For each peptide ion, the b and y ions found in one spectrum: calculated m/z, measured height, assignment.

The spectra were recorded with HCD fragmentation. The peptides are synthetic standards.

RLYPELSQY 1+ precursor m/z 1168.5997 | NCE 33
270.192 16 b2
310.140 5 y2
397.172 8 y3
433.256 49 b3
510.256 6 y4
530.309 4 b4
659.351 100 b5
736.351 67 y6
772.435 15 b6
859.467 27 b7
899.415 31 y7
987.526 47 b8

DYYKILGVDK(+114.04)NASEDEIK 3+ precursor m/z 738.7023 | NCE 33
147.113 65 y1
260.197 43 y2
279.098 45 b2
389.239 18 y3
442.161 21 b3
504.266 28 y4
570.256 16 b4
574.283 14 y9^2+
633.309 27 y5
655.343 11 b10^2+
681.331 10 y11^2+
683.340 61 b5
709.842 13 y12^2+
720.341 100 y6
766.384 14 y13^2+
791.378 91 y7
796.424 38 b6
853.445 24 b7
905.421 82 y8
952.514 25 b8
1067.541 15 b9
1147.559 20 y9
1262.586 11 y10

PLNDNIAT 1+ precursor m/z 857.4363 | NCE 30
211.144 29 b2
325.187 64 b3
440.214 82 b4
554.257 100 b5
667.341 87 b6
738.378 25 b7